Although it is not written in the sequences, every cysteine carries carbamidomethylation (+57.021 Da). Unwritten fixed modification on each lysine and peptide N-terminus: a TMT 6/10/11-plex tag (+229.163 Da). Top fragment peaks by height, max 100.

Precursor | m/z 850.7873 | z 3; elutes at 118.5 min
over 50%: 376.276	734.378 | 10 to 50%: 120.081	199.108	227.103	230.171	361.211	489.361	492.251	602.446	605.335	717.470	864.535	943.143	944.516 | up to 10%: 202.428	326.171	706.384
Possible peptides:
1. MMLEPLSTNDPEVFDIIK | almost certain, 99%
Modified residues: only the fixed ones
Elemental formula: C109[13C]8H190N22[15N]2O34S2
Theoretical neutral mass: 2549.3527 Da
Mass error: -4.9 ppm
Explained intensity: 96%
Backbone bonds with an ion: 10 of 17
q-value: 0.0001
Fragment annotation: y1 (376.276) | y2 (489.361) | y3 (602.446) | y4 (717.470) | y5 (864.535) | b1 (361.211) | b2 (492.251) | b3 (605.335) | b4 (734.378) | b6 (944.516) | a4 (706.384) | internal-EP-CO (199.108) | internal-EP (227.103) | internal-PEV (326.171) | imm F (120.081) | intact tag (230.171)

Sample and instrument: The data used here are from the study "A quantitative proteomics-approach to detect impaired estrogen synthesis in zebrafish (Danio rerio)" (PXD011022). The biological material was derived from Danio rerio. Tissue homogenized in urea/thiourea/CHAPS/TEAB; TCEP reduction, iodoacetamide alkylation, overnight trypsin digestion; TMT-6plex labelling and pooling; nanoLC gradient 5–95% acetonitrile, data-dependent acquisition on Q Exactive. The proteins were cleaved with trypsin. Instrument: Q Exactive.